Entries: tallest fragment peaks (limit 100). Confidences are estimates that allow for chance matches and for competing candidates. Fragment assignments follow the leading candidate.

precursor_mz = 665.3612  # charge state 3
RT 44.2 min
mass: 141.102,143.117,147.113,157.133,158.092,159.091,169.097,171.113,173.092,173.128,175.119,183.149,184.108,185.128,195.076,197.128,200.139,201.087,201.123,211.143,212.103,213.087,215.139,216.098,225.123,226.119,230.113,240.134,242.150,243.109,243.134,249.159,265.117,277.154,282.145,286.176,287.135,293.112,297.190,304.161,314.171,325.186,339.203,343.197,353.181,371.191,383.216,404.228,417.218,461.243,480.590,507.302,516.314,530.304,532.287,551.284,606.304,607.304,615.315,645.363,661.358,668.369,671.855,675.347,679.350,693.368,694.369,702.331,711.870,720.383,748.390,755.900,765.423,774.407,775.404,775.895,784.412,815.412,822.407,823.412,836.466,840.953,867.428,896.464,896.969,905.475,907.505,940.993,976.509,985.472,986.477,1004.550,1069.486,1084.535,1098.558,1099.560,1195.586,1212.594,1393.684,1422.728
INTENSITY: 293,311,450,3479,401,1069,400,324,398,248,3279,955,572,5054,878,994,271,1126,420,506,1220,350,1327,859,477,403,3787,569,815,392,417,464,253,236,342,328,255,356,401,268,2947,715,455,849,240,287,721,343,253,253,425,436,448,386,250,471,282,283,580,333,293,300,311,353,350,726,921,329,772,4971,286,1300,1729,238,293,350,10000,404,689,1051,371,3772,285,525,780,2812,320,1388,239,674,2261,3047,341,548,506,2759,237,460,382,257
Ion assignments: y1 at 175.119 | y2 at 304.161 | y4 at 516.314 | y9++ at 551.284 | y10++ at 615.315 | y11++ at 671.855 | y12++ at 720.383 | y13++ at 755.900 | y14++ at 784.412 | y15++ at 840.953 | y16++ at 905.475 | y17++ at 940.993 | b2 at 185.128 | b3 at 314.171 | y1-NH3 at 158.092 | y2-NH3 at 287.135 | y9-NH3 at 1084.535 | y10-NH3 at 1212.594 | y10-H2O++ at 606.304 | y12-NH3 at 1422.728 | y12-NH3++ at 711.870 | y14-H2O++ at 775.404 | y14-NH3++ at 775.895 | y16-H2O++ at 896.464 | y16-NH3++ at 896.969 | a2 at 157.133 | a3 at 286.176 | int. AP-CO at 141.102 | int. IG-CO at 143.117 | int. AP at 169.097 | int. IG at 171.113 | int. AE-CO at 173.092 | int. PI-CO at 183.149 | int. AE at 201.087 | int. PI at 211.143 | int. EI-CO at 215.139 | int. EI-H2O at 225.123 | int. GAP at 226.119 | int. IQ at 242.150 | int. EI at 243.134 | int. PIQ at 339.203 | int. AEIG at 371.191
Best hit: LAEIGAPIQGNREELVER (99%)
Formula: C85H144N26O29; Bond coverage: 12 of 17; From protein: Splicing factor 3B subunit 2 (SF3B2, Q13435); Location: 36-53; Observed mass: 1993.062 Da; Stretches of unproven order: G10-E14, L15-V16
Another precursor seems to contribute: TQLYEYLQNR (2+, m/z 664.34): b2 at 230.113 | b3 at 343.197 | y3 at 417.218 | y4 at 530.304 | y5 at 693.368 | y6 at 822.407 | y7 at 985.472 | y8 at 1098.558

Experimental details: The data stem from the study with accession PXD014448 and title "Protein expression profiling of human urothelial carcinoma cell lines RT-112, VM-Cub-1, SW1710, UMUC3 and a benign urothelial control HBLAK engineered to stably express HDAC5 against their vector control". Origin (species): Homo sapiens. The sample: strain: HBLAK; material: cultured cells; genotype: empty vector control; health: benign urothelial; medium: CnT-Prime epithelial culture medium. Enzymatic digestion was performed using trypsin. Fragmentation: HCD; instrument: Q Exactive.